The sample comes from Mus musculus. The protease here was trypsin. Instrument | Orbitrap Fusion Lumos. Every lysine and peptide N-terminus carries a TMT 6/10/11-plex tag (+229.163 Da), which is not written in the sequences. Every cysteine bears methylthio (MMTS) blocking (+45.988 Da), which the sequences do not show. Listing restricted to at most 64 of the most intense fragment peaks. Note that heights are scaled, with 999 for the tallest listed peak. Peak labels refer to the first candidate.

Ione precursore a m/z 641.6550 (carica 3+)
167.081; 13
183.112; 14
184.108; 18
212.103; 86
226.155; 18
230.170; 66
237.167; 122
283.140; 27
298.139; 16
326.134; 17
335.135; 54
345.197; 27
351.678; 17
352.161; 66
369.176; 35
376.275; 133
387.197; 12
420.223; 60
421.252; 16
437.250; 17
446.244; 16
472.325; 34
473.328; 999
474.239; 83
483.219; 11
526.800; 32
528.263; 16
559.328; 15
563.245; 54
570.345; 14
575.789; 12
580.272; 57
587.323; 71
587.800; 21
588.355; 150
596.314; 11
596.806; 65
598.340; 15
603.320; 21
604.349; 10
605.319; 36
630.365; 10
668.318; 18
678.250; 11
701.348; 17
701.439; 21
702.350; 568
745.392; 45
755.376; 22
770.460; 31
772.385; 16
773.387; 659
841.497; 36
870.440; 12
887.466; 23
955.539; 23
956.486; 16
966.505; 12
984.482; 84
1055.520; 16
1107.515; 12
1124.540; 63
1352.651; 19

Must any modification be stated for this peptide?
Yes. The peptide carries the following: phosphorylation on S9.

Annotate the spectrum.
184.108 → PN-CO internal
212.103 → PN internal
230.170 → tag ion
237.167 → y2^2
283.140 → APN internal
345.197 → b1
376.275 → y1
421.252 → y6-H3PO4^2
446.244 → a2
473.328 → y2
474.239 → b2
526.800 → y8-H3PO4^2
559.328 → a3
570.345 → y3-H2O
575.789 → y8^2
587.323 → b3
588.355 → y3
678.250 → PNAS[Phospho]LD internal
701.439 → y4
702.350 → b4
745.392 → a5
755.376 → b5-H2O
770.460 → y5-H3PO4
773.387 → b5
841.497 → y6-H3PO4
870.440 → b6
955.539 → y7-H3PO4
956.486 → a7
984.482 → b7
1055.520 → b8
1124.540 → b9-H3PO4
1352.651 → b11-H3PO4

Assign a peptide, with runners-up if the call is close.
DEIDAPNAS[Phospho]LDPK - 99%

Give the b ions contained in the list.
b1, b2, b3, b4, b5, b6, b7 and b8.

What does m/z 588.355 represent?
Assignment for m/z 588.355: y3, i.e. the last 3 residues (DPK), charge 1+.

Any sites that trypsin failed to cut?
Missed cleavages: none.

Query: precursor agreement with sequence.
Compared with the calculated m/z (641.6553), the error amounts to -0.4 ppm.